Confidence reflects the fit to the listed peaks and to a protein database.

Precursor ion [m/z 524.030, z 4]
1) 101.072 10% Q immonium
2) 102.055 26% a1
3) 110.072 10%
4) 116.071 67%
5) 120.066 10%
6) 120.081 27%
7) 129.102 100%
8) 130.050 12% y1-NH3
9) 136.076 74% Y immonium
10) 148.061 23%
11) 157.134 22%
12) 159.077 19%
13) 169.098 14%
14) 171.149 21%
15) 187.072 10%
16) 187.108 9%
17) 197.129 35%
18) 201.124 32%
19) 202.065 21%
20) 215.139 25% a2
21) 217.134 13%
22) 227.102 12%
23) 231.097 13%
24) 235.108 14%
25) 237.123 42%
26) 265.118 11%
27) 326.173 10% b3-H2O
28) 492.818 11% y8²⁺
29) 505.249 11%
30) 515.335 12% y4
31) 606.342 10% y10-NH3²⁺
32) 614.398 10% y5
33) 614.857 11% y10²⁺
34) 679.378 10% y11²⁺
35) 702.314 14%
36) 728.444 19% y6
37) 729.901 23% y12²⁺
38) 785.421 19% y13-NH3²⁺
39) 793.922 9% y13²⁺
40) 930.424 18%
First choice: ELTYQTEEDKKNVVRLQ
Probability: 0.99
Modifications: none; Molecular formula: C90H149N25O32; Monoisotopic mass: 2092.0800 Da; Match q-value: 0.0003; Observed mass: 2092.091 Da; Residues the ladder does not order: E1-Y4, E8-D9, V14-Q17

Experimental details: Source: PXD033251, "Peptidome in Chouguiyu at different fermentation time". The sample comes from Siniperca chuatsi. Experimental condition: material: fermented fish (Chouguiyu); treatment: spontaneous fermentation; time: 8 days fermentation; extract: peptide extract (0.01 M HCl, ethanol deproteinised). Sample preparation did not include digestion with a protease. Recorded with HCD fragmentation (instrument: Q Exactive HF).